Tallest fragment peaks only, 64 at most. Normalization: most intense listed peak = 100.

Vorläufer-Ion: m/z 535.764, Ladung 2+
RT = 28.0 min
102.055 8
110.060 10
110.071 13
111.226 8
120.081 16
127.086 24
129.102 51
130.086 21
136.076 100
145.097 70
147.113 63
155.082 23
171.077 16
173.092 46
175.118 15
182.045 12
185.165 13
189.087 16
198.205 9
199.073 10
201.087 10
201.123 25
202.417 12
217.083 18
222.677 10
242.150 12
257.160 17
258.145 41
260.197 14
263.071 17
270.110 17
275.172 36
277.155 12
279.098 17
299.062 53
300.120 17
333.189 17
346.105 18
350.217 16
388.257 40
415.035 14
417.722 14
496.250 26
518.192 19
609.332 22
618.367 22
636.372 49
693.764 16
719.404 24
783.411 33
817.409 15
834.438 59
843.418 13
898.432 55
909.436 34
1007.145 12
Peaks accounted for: 147.113 y1, 275.172 y2, 388.257 y3, 636.372 y5, 783.411 y6, 898.432 y7, 173.092 b2, 129.102 y1-H2O, 130.086 y1-NH3, 257.160 y2-H2O, 258.145 y2-NH3, 618.367 y5-H2O, 719.404 y6-CH4SO, 834.438 y7-CH4SO, 155.082 b2-H2O, 270.110 b3-H2O, 518.192 b5-H2O, 145.097 a2, 120.081 imm F
Possible sequences:
1. ATDM[+15.9949]TFLQK - 0.99
Mods: oxidation on M4
Theoretical neutral mass: 1069.5114 Da
Bonds covered: 6 of 8
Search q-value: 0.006
Measured neutral mass: 1069.513 Da

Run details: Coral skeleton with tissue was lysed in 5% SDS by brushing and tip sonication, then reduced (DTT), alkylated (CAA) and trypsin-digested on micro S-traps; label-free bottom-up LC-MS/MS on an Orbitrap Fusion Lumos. Experimental condition: organism: Pseudodiploria strigosa; material: coral nubbin (tissue with skeleton). The protein sample was treated with trypsin for digestion. The peptides were measured on Orbitrap Fusion Lumos.